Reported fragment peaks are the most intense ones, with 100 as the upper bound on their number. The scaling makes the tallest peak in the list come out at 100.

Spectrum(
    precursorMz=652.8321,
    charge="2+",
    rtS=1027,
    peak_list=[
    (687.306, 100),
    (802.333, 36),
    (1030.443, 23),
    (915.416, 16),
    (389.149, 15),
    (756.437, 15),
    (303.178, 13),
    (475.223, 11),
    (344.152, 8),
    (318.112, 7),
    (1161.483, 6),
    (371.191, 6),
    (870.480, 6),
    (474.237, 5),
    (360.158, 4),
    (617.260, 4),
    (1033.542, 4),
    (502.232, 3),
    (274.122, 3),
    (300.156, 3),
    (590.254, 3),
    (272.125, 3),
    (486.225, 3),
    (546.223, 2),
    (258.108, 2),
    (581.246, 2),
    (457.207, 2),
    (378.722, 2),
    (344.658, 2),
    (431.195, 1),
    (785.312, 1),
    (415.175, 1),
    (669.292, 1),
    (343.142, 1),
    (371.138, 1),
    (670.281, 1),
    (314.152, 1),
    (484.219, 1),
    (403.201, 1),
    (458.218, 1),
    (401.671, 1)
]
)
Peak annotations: 756.437 = y7, 378.722 = y7(2+), 870.480 = y8, 1033.542 = y9, 272.125 = b3
Proposed peptide: AAEYNPNTGVLR
Chance of being right: 0.65
Precursor neutral mass: 1303.650 Da

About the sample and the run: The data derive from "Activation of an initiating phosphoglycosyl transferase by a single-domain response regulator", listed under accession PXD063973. In terms of species, the sample is from Myxococcus xanthus DK 1622. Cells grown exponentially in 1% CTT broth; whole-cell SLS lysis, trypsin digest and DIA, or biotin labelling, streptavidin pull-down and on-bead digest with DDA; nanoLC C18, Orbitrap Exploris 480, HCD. Sample details: strain: DK1622 background; material: cells. Digest: trypsin. Tandem mass spectra were obtained on Orbitrap Exploris 480 by means of HCD fragmentation.